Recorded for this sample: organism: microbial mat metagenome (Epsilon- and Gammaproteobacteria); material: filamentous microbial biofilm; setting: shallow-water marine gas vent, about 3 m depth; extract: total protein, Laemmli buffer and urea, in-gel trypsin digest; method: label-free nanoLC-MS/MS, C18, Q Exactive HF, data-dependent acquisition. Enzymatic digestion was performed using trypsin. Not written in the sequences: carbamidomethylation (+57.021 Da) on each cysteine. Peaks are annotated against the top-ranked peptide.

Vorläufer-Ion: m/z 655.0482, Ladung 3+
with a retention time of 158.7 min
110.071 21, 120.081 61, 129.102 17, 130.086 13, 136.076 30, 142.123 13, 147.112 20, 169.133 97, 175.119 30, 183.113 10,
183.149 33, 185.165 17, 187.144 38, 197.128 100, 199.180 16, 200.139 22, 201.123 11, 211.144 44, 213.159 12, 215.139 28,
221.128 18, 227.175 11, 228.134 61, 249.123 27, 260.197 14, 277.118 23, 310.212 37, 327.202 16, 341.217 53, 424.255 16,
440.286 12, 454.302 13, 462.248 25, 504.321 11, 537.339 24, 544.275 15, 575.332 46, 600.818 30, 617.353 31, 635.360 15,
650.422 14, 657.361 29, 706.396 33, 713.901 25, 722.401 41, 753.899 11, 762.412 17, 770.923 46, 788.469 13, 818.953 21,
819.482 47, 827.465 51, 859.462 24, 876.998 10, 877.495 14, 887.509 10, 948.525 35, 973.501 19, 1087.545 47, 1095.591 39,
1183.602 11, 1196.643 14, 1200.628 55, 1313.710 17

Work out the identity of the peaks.
H immonium (110.071); F immonium (120.081); int PV-CO (169.133); y1 (175.119); a2 (183.149); int VI-CO (185.165); int PV (197.128); int LI-CO (199.180); int IN-CO (200.139); b2 (211.144); int VI (213.159); int LI (227.175); int IN (228.134); b3 (310.212); int VIN (327.202); int INL (341.217); int PVIN (424.255); int VINL (440.286); int INLI (454.302); y4 (462.248); b5 (537.339); y9 2+ (544.275); y5 (575.332); y10 2+ (600.818); y16 3+ (617.353); b6 (650.422); y11 2+ (657.361); y12 2+ (713.901); y6 (722.401); y13-NH3 2+ (762.412); y13 2+ (770.923); y14-NH3 2+ (818.953); y14 2+ (827.465); y7 (859.462); y15 2+ (876.998); y15 2+ isotope (877.495); y8 (973.501); y9 (1087.545); y10-NH3 (1183.602); y10 (1200.628); y11 (1313.710)

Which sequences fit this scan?
1. IPVINLILNNHFLGMVR [0.99]